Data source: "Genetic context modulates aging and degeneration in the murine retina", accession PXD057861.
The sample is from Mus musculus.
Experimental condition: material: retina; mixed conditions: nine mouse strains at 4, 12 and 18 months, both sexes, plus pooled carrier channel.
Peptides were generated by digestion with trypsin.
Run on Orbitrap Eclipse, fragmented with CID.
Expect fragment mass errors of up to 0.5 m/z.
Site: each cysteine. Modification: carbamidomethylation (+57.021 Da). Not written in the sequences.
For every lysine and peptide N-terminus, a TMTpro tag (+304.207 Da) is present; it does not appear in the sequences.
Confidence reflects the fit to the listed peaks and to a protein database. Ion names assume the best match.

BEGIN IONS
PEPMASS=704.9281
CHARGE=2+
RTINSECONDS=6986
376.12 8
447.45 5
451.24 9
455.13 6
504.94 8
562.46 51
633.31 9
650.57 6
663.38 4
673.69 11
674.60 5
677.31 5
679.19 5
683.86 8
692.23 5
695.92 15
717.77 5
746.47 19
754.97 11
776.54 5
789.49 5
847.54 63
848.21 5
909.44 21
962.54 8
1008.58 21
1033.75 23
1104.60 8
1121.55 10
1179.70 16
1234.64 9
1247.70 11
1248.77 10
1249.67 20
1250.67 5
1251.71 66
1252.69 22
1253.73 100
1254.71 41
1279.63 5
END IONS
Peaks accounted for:
y5 663.38
y6 776.54
y7 847.54
y8 962.54
y9 1033.75
b1 376.12
b2 447.45
b3 562.46
b4 633.31
b5 746.47
b6 909.44
b7 1008.58
b8 1121.55
b9 1234.64
b8-17 1104.60
parent-18^2 695.92
What it could be:
  AADALYVLLR [99%]
PTMs: only the fixed ones; Chemical formula: C59[13C]7H110N14[15N]2O17; Precursor mass error: +0.4 ppm; Explained intensity: 42%; Cleavages seen: 9 of 9; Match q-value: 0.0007; Protein: Retinal guanylyl cyclase 1 (Gucy2e, P52785); Measured neutral mass: 1407.842 Da; Specificity: one end was not made by the enzyme; Stretches of unproven order: none